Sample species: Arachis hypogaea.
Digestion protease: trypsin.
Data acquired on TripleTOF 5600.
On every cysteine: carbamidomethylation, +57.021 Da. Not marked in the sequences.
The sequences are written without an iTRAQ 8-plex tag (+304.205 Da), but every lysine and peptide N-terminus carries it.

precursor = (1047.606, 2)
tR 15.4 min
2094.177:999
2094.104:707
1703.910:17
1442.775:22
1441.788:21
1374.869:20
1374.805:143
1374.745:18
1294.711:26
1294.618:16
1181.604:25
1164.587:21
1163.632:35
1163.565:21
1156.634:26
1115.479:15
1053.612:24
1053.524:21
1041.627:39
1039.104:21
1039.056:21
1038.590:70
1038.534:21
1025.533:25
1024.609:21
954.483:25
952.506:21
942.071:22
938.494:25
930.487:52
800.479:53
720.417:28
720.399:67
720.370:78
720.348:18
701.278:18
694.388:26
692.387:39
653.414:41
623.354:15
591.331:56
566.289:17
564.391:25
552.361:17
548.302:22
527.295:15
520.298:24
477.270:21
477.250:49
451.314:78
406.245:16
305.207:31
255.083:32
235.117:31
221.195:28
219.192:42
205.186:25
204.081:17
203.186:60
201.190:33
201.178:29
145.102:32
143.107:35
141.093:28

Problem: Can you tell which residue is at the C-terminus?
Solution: K, that is, lysine.

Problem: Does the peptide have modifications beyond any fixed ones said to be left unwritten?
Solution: No modifications to list.

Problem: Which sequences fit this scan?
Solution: TNAEPHVQLFTTK (99%)

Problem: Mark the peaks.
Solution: y1 at 451.314 | b2 at 520.298 | b7^2 at 527.295 | y2 at 552.361 | b3 at 591.331 | y3 at 653.414 | a4 at 692.387 | b4 at 720.370 | y4 at 800.479 | b6 at 954.483 | y6-NH3 at 1024.609 | prec-H2O^2 at 1038.590 | prec-NH3^2 at 1039.056 | y6 at 1041.627 | b8-H2O at 1163.632 | b8-NH3 at 1164.587 | b8 at 1181.604 | b9 at 1294.711 | y9 at 1374.805 | b10 at 1441.788 | prec at 2094.177

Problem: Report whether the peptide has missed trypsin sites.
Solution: No, none.

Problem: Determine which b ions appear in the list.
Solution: b2, b3, b4, b6, b7, b8, b9 and b10.

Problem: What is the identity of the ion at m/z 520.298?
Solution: At m/z 520.298: b2, corresponding to the first 2 residues (TN), charge 1+.